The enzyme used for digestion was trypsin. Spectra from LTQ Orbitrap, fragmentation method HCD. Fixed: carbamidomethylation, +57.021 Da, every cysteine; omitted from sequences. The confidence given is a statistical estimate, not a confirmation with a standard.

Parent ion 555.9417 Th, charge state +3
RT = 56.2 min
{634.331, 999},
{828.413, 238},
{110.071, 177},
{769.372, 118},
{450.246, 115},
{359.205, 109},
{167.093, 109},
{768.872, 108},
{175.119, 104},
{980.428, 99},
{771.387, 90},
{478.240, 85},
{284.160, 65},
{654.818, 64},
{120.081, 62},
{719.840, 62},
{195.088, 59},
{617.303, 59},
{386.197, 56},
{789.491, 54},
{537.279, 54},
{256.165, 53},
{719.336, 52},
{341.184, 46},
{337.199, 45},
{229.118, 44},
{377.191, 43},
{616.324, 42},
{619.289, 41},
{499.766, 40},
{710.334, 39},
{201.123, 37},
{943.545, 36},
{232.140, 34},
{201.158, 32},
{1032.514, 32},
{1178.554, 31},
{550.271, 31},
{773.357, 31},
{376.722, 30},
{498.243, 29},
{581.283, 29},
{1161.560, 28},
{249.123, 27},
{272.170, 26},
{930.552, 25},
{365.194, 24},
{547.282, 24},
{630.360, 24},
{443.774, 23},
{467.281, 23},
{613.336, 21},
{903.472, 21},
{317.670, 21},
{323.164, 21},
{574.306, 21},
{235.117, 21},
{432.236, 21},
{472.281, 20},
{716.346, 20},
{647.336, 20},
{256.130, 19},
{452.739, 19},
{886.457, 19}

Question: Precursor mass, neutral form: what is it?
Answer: The m/z less the proton mass (1.00728), all multiplied by 3, is 1664.803 Da.

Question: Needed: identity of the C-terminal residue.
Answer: The residue is arginine (R).

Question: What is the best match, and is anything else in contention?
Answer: (me2)-TVEFEECIK(me2)DSPR
Probability: 90%
Close rivals: none in contention

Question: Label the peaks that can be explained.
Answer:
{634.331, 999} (?),
{828.413, 238} (?),
{110.071, 177} (?),
{769.372, 118} (y12²⁺ 13C),
{450.246, 115} (?),
{359.205, 109} (y3),
{167.093, 109} (?),
{768.872, 108} (y12²⁺),
{175.119, 104} (y1),
{980.428, 99} (?),
{771.387, 90} (?),
{478.240, 85} (?),
{284.160, 65} (?),
{654.818, 64} (y10²⁺),
{120.081, 62} (imm F),
{719.840, 62} (y11²⁺ 13C),
{195.088, 59} (?),
{617.303, 59} (?),
{386.197, 56} (?),
{789.491, 54} (?),
{537.279, 54} (?),
{256.165, 53} (?),
{719.336, 52} (y11²⁺),
{341.184, 46} (?),
{337.199, 45} (?),
{229.118, 44} (?),
{377.191, 43} (?),
{616.324, 42} (?),
{619.289, 41} (?),
{499.766, 40} (?),
{710.334, 39} (y11-H2O²⁺),
{201.123, 37} (?),
{943.545, 36} (?),
{232.140, 34} (?),
{201.158, 32} (a2),
{1032.514, 32} (y8),
{1178.554, 31} (?),
{550.271, 31} (prec-NH3³⁺),
{773.357, 31} (?),
{376.722, 30} (?),
{498.243, 29} (?),
{581.283, 29} (y9²⁺),
{1161.560, 28} (y9),
{249.123, 27} (?),
{272.170, 26} (y2),
{930.552, 25} (?),
{365.194, 24} (?),
{547.282, 24} (?),
{630.360, 24} (y5),
{443.774, 23} (?),
{467.281, 23} (?),
{613.336, 21} (y5-NH3),
{903.472, 21} (y7),
{317.670, 21} (?),
{323.164, 21} (?),
{574.306, 21} (?),
{235.117, 21} (?),
{432.236, 21} (?),
{472.281, 20} (?),
{716.346, 20} (?),
{647.336, 20} (?),
{256.130, 19} (?),
{452.739, 19} (?),
{886.457, 19} (y7-NH3)

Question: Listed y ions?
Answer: y1, y2, y3, y5, y7, y8, y9, y10, y11 and y12.

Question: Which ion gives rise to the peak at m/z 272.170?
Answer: The m/z 272.170 peak is y2, meaning the last 2 residues (PR), charge 1+.

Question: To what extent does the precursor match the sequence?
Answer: The calculated value is m/z 555.9433, and the resulting error is -2.8 ppm.